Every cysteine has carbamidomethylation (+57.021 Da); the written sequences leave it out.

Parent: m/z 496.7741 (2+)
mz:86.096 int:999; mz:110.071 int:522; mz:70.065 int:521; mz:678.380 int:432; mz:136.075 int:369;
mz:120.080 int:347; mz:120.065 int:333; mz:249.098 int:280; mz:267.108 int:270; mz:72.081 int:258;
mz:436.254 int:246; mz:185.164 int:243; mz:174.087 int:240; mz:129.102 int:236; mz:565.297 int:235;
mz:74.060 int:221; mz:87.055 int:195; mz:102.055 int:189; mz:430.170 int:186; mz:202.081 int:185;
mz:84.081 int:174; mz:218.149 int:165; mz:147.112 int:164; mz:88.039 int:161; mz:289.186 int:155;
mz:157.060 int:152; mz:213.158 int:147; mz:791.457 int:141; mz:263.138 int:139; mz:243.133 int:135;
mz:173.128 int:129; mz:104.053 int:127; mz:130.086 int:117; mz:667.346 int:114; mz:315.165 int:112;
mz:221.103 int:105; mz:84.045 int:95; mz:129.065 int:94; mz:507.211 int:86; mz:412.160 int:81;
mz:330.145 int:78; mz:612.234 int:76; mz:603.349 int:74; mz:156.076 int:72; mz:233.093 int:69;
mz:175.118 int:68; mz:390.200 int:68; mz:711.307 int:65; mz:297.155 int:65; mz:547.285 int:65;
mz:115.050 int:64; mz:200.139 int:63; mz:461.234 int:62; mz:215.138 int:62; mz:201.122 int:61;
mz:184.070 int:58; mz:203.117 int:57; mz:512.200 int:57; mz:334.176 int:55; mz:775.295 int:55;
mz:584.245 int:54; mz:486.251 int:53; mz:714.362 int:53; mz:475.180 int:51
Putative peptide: NSIM[Oxidation]VTALK
P(correct): 80%
Competing matches: NSIM[Oxidation]VTLAK (5%)
Fragment annotation, taking the likeliest candidate:
mz:86.096 int:999 = imm. L/I; mz:110.071 int:522 = unassigned; mz:70.065 int:521 = unassigned; mz:678.380 int:432 = y6; mz:136.075 int:369 = unassigned;
mz:120.080 int:347 = unassigned; mz:120.065 int:333 = unassigned; mz:249.098 int:280 = unassigned; mz:267.108 int:270 = unassigned; mz:72.081 int:258 = imm. V;
mz:436.254 int:246 = unassigned; mz:185.164 int:243 = unassigned; mz:174.087 int:240 = a2; mz:129.102 int:236 = y1-H2O; mz:565.297 int:235 = unassigned;
mz:74.060 int:221 = imm. T; mz:87.055 int:195 = a1; mz:102.055 int:189 = unassigned; mz:430.170 int:186 = unassigned; mz:202.081 int:185 = b2;
mz:84.081 int:174 = imm. K-NH3; mz:218.149 int:165 = unassigned; mz:147.112 int:164 = y1; mz:88.039 int:161 = unassigned; mz:289.186 int:155 = unassigned;
mz:157.060 int:152 = unassigned; mz:213.158 int:147 = unassigned; mz:791.457 int:141 = unassigned; mz:263.138 int:139 = unassigned; mz:243.133 int:135 = unassigned;
mz:173.128 int:129 = unassigned; mz:104.053 int:127 = imm. M; mz:130.086 int:117 = y1-NH3; mz:667.346 int:114 = unassigned; mz:315.165 int:112 = b3;
mz:221.103 int:105 = unassigned; mz:84.045 int:95 = unassigned; mz:129.065 int:94 = unassigned; mz:507.211 int:86 = unassigned; mz:412.160 int:81 = unassigned;
mz:330.145 int:78 = unassigned; mz:612.234 int:76 = unassigned; mz:603.349 int:74 = unassigned; mz:156.076 int:72 = unassigned; mz:233.093 int:69 = unassigned;
mz:175.118 int:68 = unassigned; mz:390.200 int:68 = unassigned; mz:711.307 int:65 = unassigned; mz:297.155 int:65 = b3-H2O; mz:547.285 int:65 = unassigned;
mz:115.050 int:64 = unassigned; mz:200.139 int:63 = unassigned; mz:461.234 int:62 = unassigned; mz:215.138 int:62 = unassigned; mz:201.122 int:61 = unassigned;
mz:184.070 int:58 = b2-H2O; mz:203.117 int:57 = unassigned; mz:512.200 int:57 = unassigned; mz:334.176 int:55 = unassigned; mz:775.295 int:55 = unassigned;
mz:584.245 int:54 = unassigned; mz:486.251 int:53 = unassigned; mz:714.362 int:53 = unassigned; mz:475.180 int:51 = unassigned

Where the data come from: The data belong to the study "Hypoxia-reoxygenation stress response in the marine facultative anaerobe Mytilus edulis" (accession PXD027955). The origin of the sample is Mytilus edulis. Conditions of this sample: material: digestive gland mitochondria; extract: phosphoprotein enrichment; treatment: normoxic control. Enzyme: trypsin. Instrument = Q Exactive.